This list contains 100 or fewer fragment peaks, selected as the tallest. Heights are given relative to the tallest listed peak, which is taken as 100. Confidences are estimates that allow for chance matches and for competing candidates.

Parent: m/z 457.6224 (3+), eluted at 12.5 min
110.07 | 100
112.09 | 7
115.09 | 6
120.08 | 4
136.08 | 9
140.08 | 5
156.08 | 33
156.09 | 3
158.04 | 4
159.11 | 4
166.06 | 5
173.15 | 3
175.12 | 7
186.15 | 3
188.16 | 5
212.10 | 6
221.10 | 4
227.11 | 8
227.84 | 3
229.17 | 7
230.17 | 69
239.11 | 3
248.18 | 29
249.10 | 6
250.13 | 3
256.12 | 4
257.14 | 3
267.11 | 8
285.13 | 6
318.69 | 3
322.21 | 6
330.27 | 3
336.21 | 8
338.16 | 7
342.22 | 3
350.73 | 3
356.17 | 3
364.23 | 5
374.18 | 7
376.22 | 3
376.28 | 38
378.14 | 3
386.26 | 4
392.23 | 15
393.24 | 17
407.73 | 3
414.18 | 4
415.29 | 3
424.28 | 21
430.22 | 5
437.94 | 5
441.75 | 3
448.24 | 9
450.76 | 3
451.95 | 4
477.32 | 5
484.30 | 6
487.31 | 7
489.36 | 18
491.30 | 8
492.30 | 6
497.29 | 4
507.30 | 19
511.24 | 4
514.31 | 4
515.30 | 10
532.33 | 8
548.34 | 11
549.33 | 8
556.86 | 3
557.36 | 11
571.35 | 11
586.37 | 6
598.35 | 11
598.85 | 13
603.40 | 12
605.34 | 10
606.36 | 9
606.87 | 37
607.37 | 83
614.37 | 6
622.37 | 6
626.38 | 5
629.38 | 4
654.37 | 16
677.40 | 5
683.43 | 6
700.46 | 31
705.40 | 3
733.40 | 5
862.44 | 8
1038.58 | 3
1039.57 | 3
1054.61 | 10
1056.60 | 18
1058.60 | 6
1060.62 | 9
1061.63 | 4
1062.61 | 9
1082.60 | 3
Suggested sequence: [TMT6plex]-GK[Succinyl]RPNLK[TMT6plex] - 90%
Mods: a TMT 6/10/11-plex tag on the N-terminus, succinylation on K2 and a TMT 6/10/11-plex tag on K7; Precursor error: +0.5 ppm; Share of listed intensity explained: 24%; Bonds covered: 5 of 6; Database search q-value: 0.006; Protein match: Target of Nesh-SH3 (ABI3BP, Q7Z7G0); Taxon: Homo sapiens; Order not shown by the fragments: G1-K2
Ions assigned:
y1 376.28
y2 489.36
y3 603.40
y4 700.46
y4^2 350.73
b2 515.30
b3^2 336.21
b5^2 441.75
y3-17 586.37
y4-17 683.43
y4-17^2 342.22
b2-18 497.29
b3-17 654.37
b4-17^2 376.22
a2 487.31
precursor-17^3 451.95
imm R-17 112.09
whole tag 230.17

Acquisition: The biological source of the sample is Homo sapiens. The study characterizes the vitreous proteome and phosphoproteome of patients with idiopathic epiretinal membrane, compared with patients with idiopathic macular hole as controls, to find fibrosis-related biomarkers and therapeutic targets. Samples were TMT-labelled and pooled, with parallel reaction monitoring used for verification. The sample was digested using trypsin. Instrument: Orbitrap Exploris 480; fragmentation: HCD.